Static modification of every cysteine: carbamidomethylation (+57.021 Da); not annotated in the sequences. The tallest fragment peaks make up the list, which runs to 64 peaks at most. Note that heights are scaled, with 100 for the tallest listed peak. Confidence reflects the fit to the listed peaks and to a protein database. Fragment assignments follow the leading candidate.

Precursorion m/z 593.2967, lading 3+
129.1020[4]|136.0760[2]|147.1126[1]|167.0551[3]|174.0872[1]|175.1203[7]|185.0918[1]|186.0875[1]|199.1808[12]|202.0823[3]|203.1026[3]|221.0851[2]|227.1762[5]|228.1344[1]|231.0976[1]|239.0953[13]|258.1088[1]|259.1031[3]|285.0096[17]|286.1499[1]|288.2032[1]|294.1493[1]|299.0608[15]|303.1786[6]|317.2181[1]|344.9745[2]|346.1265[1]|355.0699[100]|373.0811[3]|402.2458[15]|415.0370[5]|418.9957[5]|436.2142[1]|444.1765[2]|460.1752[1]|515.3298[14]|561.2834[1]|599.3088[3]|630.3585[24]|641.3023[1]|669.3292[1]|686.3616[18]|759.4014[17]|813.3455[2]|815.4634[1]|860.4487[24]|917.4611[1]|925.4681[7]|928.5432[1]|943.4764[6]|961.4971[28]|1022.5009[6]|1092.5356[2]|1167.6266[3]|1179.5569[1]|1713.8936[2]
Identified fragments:
175.12 y1
303.18 y2
402.25 y3
515.33 y4
630.36 y5
759.40 y6
860.45 y7
961.50 y8
1092.54 y9
1179.56 y10
227.18 b2
599.31 b6
286.15 y2-NH3
943.48 y8-H2O
669.33 b7-NH3
199.18 a2
174.09 int. NS-CO
185.09 int. TT-H2O
202.08 int. NS
203.10 int. TT
228.13 int. LN
231.10 int. TE
259.10 int. NSG
346.13 int. TED
Shortlist:
1. ILNSGNSMTTEDIVQR [near certain]
Modified residues: none; Elemental formula: C72H124N22O28S; Calculated monoisotopic mass: 1776.8676 Da; Precursor mass error: +0.4 ppm; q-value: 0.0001; Measured neutral mass: 1776.868 Da

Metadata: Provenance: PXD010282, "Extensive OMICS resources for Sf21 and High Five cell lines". Species listed for the study: Spodoptera frugiperda and Trichoplusia ni. The sample: strain: High Five; material: cells; extract: tryptic peptides, high pH reversed-phase prefractionated; method: MaxQuant Andromeda peak list, HCD FTMS. Digested with trypsin. Peaks come from MaxQuant's processed lists, in which most multiply charged fragments are given as 1+.